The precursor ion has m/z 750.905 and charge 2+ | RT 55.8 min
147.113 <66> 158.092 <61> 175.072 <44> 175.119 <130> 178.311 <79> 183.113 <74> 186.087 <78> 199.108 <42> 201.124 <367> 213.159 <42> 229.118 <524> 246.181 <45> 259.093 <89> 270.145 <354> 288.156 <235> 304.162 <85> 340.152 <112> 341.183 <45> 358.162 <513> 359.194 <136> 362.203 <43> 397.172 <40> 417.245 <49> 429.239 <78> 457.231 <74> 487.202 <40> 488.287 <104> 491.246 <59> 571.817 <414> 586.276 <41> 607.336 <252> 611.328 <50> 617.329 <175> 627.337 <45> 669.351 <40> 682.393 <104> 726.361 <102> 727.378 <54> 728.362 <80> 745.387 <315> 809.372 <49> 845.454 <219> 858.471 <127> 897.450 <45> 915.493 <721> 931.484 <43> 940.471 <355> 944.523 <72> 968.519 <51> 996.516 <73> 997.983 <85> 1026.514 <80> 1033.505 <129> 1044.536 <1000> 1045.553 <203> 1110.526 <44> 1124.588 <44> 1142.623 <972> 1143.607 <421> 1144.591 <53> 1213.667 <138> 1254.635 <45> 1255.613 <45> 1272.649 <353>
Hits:
1) SSIAPTVYGHEIVK, probability 0.99
PTMs: none | Chemical formula: C68H109N17O21 | Theoretical neutral mass: 1499.7984 Da | Residues the ladder does not order: P5-T6, G9-I12
Interpreted peaks: y10 at 1142.623; y10^2 at 571.817; b3-18 at 270.145; y11^2 at 607.336; b3 at 288.156; y7 at 845.454; y11 at 1213.667; b4 at 359.194; y6 at 682.393; y8 at 944.523; y1 at 147.113; b4-18 at 341.183; y2 at 246.181; b2 at 175.072

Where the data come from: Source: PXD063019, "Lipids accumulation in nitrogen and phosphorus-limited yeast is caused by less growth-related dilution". Species listed for the study: Yarrowia lipolytica and Rhodotorula toruloides. The sample: strain: IFO0880; material: cells; method: label-free data-dependent acquisition, Orbitrap Fusion Lumos. Digestion of the proteins employed trypsin. The spectra were recorded with HCD fragmentation.